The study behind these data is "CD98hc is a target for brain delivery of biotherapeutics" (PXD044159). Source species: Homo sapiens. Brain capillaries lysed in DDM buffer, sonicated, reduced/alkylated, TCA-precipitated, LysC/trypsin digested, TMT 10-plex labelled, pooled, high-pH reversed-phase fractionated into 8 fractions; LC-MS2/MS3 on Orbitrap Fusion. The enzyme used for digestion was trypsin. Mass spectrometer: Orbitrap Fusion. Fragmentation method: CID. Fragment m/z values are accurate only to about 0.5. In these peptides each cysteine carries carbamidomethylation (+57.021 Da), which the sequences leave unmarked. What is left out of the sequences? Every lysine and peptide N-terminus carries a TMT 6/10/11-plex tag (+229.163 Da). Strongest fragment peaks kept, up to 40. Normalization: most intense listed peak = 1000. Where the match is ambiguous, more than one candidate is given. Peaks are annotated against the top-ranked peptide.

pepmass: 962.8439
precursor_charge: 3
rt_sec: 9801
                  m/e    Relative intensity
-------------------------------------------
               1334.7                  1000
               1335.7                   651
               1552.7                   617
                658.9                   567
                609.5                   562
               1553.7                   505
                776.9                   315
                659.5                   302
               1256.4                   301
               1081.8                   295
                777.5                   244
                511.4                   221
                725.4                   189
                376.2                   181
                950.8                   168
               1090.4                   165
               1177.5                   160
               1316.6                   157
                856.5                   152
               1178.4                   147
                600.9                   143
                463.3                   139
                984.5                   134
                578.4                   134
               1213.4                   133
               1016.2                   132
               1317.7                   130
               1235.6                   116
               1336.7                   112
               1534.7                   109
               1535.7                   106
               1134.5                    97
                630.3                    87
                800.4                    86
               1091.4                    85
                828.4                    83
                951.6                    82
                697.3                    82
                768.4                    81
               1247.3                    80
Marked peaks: y1 +K (376.2), y2 +S (463.3), y3 +D (578.4), y4 +F (725.4), y5 +M (856.5), y6 +Q (984.5), y11 (1552.7), y11++ (776.9), b4 (630.3), b7++ +YR(cit)A (511.4), b8 +L (1134.5), b9 +T (1235.6), b10 +V (1334.7), b16++ (1016.2), b17++ +M (1081.8), b20++ +FDS (1256.4), b10-H2O++ (658.9), b13-H2O++ (828.4), b20-H2O++ (1247.3), y11-NH3++ or y11-H2O++ (768.4), b10 isotope (1335.7), y11 isotope (1553.7)
Peptide: GSQQYR(cit)ALTVPELTQQMFDSK - probable
Mods: citrullination on R6
Molecular formula: C121[13C]8H206N30[15N]2O40S
Monoisotopic mass: 2885.4999 Da
Explained intensity: 67%
Measured neutral mass: 2885.510 Da
Stretches of unproven order: G1-Q4, Y5-A7, P11-Q15